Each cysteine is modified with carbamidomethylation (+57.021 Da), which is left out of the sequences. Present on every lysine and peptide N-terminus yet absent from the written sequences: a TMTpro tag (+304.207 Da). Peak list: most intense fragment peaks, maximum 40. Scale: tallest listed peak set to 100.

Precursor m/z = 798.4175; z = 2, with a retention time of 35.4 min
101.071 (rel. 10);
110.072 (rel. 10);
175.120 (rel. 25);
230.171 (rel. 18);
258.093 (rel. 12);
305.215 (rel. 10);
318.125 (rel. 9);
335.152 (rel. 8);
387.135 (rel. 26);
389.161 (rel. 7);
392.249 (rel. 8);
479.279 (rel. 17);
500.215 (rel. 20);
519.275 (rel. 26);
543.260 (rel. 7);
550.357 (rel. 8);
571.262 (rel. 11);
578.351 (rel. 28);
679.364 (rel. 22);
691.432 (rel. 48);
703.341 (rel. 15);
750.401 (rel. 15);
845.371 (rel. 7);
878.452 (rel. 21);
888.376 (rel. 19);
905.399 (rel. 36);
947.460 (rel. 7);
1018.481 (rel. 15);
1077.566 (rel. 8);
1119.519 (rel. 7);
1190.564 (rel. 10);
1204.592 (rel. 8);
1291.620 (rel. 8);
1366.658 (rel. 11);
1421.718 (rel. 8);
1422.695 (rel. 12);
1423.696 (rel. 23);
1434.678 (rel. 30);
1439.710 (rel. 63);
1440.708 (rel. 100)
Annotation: 175.120 y1, 335.152 y2, 519.275 y4, 905.399 y7, 1018.481 y8, 1204.592 y10, 392.249 b1, 479.279 b2, 578.351 b3, 691.432 b4, 1077.566 b7, 1421.718 b10, 318.125 y2-NH3, 389.161 y3-NH3, 888.376 y7-NH3, 550.357 a3, 387.135 int. PCE, 571.262 int. PCELA, 305.215 cleaved tag
Possible peptides:
1. SSVLPCELACR [confident, 99%]
Modified residues: only the fixed ones; Share of listed intensity explained: 43%; Protein match: Proton-coupled zinc antiporter SLC30A1 (Slc30a1, Q60738); Residues: 423-433; Taxon: Mus musculus; Order not shown by the fragments: P5-E7, L8-A9

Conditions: Source organism: Mus musculus. The sample: material: medial prefrontal cortex. The peptides result from digestion with trypsin. Spectrometer: Orbitrap Fusion Lumos.